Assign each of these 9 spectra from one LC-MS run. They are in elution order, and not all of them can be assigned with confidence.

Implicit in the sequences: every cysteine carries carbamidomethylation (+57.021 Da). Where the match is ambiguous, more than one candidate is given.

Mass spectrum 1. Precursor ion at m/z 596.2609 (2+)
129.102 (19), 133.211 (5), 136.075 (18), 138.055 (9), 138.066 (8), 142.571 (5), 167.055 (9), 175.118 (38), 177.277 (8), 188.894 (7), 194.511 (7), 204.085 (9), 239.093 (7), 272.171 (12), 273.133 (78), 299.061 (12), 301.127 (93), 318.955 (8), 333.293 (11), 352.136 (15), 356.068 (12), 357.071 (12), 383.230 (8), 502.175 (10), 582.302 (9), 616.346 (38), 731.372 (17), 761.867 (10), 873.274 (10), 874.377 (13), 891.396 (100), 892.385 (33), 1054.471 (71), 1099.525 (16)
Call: HYCDSEKPR [confident]
Identified fragments: [(891.396, "y7"), (301.127, "b2"), (273.133, "a2"), (1054.471, "y8"), (616.346, "y5"), (175.118, "y1"), (136.075, "immonium Y"), (731.372, "y6"), (874.377, "y7-17"), (272.171, "y2")]

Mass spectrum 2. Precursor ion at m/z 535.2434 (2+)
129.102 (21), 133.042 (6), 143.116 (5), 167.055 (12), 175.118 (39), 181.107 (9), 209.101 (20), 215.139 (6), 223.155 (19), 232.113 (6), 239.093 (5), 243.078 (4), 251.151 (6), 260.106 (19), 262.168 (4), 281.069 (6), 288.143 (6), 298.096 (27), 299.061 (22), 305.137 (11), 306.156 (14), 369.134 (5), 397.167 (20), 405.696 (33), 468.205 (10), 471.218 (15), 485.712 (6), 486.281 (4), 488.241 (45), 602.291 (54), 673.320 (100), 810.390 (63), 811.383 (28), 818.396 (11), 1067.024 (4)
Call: VCHANPSER [confident]
Identified fragments: [(673.320, "y6"), (810.390, "y7"), (602.291, "y5"), (488.241, "y4"), (175.118, "y1"), (405.696, "y7^2"), (298.096, "int(CH)"), (209.101, "int(HA)"), (397.167, "b3"), (260.106, "b2"), (471.218, "y4-17"), (468.205, "b4"), (181.107, "int(HA-28)"), (485.712, "y8^2"), (133.042, "immonium C(cam)"), (232.113, "a2"), (369.134, "int(CHA)")]

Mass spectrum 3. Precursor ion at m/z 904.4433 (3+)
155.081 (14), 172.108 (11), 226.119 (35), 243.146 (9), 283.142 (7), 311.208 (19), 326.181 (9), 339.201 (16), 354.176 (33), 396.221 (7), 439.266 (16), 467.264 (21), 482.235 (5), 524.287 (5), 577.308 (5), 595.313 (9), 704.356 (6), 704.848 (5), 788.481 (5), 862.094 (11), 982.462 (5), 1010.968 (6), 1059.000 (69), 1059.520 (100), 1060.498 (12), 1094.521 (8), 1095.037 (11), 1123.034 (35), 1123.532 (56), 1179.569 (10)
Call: GAPGAIGAPGPAGASGDRGEAGAAGPSGPAGPR [possible]
Identified fragments: [(1059.000, "y25^2"), (1123.532, "y27^2 isotope"), (226.119, "b3"), (1123.034, "y27^2"), (354.176, "b5"), (467.264, "b6"), (439.266, "a6"), (339.201, "int(PGAI)"), (155.081, "int(PG)"), (1179.569, "y28^2"), (326.181, "a5"), (595.313, "b8"), (1094.521, "y26^2"), (283.142, "b4"), (396.221, "int(PGAIG)"), (704.356, "y16^2"), (577.308, "b8-18"), (524.287, "b7")]

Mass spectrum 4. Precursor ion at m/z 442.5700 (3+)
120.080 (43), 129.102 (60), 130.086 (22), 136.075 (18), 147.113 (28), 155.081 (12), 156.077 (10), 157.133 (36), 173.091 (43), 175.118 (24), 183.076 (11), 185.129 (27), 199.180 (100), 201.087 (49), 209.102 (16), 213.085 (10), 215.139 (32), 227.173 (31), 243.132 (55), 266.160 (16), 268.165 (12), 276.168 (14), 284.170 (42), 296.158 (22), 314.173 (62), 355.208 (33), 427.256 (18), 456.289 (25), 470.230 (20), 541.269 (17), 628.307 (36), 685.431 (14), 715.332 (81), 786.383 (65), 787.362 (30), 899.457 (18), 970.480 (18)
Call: ILEALASSADAHK [probable]
Identified fragments: [(199.180, "a2"), (715.332, "y7"), (786.383, "y8"), (314.173, "int(LEA)"), (129.102, "y1-18"), (243.132, "int(LE)"), (201.087, "int(EA)"), (173.091, "int(EA-28)"), (284.170, "y2"), (628.307, "y6"), (157.133, "int(AL-28)"), (355.208, "y3"), (215.139, "int(LE-28)"), (227.173, "b2"), (147.113, "y1"), (185.129, "int(AL)"), (296.158, "int(LEA-18)"), (130.086, "y1-17"), (470.230, "y4"), (899.457, "y9"), (427.256, "b4"), (970.480, "y10"), (541.269, "y5"), (209.102, "int(AH)"), (266.160, "y2-18"), (183.076, "int(EA-18)")]

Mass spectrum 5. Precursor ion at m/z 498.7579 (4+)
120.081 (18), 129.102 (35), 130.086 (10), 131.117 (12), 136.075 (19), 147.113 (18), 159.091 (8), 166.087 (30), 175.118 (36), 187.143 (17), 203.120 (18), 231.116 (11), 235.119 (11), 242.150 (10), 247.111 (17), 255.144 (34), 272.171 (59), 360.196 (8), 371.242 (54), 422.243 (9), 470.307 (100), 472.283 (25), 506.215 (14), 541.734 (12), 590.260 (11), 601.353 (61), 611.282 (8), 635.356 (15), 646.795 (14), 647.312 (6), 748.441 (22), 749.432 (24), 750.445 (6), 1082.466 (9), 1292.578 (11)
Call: IPHWERGEESAVMVVPR [probable]
Identified fragments: [(470.307, "y4"), (601.353, "y5"), (272.171, "y2"), (371.242, "y3"), (175.118, "y1"), (255.144, "y2-17"), (203.120, "int(VM-28)"), (646.795, "b11^2"), (235.119, "int(PH)"), (231.116, "int(VM)"), (1292.578, "b11"), (611.282, "b10^2"), (159.091, "immonium W")]

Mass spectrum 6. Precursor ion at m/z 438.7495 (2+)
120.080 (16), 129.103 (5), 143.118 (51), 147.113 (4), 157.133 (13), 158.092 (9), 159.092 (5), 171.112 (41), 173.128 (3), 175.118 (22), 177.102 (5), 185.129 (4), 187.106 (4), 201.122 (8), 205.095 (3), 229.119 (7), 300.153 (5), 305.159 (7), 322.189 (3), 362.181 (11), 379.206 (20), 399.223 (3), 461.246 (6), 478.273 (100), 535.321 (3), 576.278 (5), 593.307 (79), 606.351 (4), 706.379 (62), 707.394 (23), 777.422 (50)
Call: VAIDVGFR [confident]
Identified fragments: [(478.273, "y4"), (593.307, "y5"), (706.379, "y6"), (143.118, "a2"), (777.422, "y7"), (171.112, "b2"), (175.118, "y1"), (379.206, "y3"), (120.080, "immonium F"), (157.133, "int(AI-28)"), (362.181, "y3-17"), (158.092, "y1-17"), (201.122, "int(ID-28)"), (229.119, "int(ID)"), (305.159, "y2-17"), (461.246, "y4-17"), (300.153, "int(AID)"), (576.278, "y5-17"), (177.102, "int(GF-28)"), (185.129, "int(AI)"), (322.189, "y2"), (205.095, "int(GF)"), (399.223, "b4")]

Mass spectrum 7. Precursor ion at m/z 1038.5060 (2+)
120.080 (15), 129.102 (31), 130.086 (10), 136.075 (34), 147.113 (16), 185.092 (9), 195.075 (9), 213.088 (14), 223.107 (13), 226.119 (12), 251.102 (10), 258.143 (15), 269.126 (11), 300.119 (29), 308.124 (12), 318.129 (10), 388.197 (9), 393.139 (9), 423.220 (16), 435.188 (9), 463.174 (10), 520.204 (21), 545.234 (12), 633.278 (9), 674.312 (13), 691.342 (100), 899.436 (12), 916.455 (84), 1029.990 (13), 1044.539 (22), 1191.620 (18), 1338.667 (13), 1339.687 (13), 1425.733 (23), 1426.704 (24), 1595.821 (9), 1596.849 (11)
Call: ETSYGLSFFKPQPGNFEK [confident]
Identified fragments: [(691.342, "y6"), (916.455, "y8"), (136.075, "immonium Y"), (129.102, "y1-18"), (300.119, "b3-18"), (1425.733, "y12"), (1044.539, "y9"), (520.204, "b5-18"), (1191.620, "y10"), (423.220, "y3"), (147.113, "y1"), (258.143, "y2-18"), (120.080, "immonium F"), (213.088, "b2-18"), (1338.667, "y11"), (1029.990, "precursor-17^2"), (674.312, "y6-17"), (223.107, "int(SY-28)"), (545.234, "int(PGNFE)"), (226.119, "int(PQ)"), (899.436, "y8-17"), (308.124, "int(SYG)"), (269.126, "int(PGN)"), (463.174, "b4-18"), (318.129, "b3"), (251.102, "int(SY)"), (130.086, "y1-17"), (1595.821, "y14"), (633.278, "b6-18")]

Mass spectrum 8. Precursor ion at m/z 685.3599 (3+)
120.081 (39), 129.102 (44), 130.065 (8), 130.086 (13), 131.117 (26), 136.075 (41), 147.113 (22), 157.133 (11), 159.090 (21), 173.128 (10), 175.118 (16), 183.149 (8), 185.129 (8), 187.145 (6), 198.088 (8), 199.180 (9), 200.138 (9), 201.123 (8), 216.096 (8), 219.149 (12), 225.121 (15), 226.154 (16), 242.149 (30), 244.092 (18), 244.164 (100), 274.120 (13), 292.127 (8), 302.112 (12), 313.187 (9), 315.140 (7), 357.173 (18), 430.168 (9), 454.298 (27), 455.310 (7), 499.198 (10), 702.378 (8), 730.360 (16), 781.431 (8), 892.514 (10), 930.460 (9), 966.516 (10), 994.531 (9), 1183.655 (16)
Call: IQDWQSIYQSTHIPIPK [probable]
Identified fragments: [(244.164, "y2"), (129.102, "y1-18"), (136.075, "immonium Y"), (242.149, "b2"), (454.298, "y4"), (147.113, "y1"), (159.090, "immonium W"), (244.092, "int(QD)"), (357.173, "b3"), (1183.655, "y10"), (226.154, "y2-18"), (225.121, "b2-17"), (130.086, "y1-17"), (302.112, "int(DW)"), (173.128, "int(SI-28)"), (892.514, "y8"), (430.168, "int(QDW)"), (198.088, "int(QS-18)"), (292.127, "int(YQ)"), (216.096, "int(QS)"), (201.123, "int(SI)"), (315.140, "int(WQ)")]

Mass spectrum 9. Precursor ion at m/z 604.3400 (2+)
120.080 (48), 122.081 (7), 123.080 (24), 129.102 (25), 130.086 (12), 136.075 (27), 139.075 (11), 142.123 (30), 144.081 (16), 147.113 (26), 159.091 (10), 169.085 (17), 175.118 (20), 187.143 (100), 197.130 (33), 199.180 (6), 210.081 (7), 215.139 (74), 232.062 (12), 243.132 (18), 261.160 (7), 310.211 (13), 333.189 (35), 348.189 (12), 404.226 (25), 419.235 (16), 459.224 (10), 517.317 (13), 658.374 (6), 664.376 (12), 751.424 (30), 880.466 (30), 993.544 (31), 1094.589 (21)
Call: ITLESFLAWK [confident]
Identified fragments: [(187.143, "a2"), (215.139, "b2"), (120.080, "immonium F"), (333.189, "y2"), (197.130, "b2-18"), (993.544, "y8"), (751.424, "y6"), (880.466, "y7"), (147.113, "y1"), (129.102, "y1-18"), (404.226, "y3"), (1094.589, "y9"), (243.132, "int(LE)"), (310.211, "b3-18"), (517.317, "y4"), (348.189, "int(SFL)"), (130.086, "y1-17"), (664.376, "y5"), (159.091, "immonium W"), (261.160, "int(FL)")]

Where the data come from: The sample was obtained from Rattus norvegicus. The study asks how sympathetic neurons affect cardiomyocyte network dynamics and conduction, using neonatal rat cardiomyocyte monocultures and sympathetic stellate neuron–cardiomyocyte co-cultures. Label-free proteomics compared co-cultures with myocyte monocultures. Only the co-culture runs are in this set. The enzyme used for digestion was trypsin. Spectrometer: Q Exactive.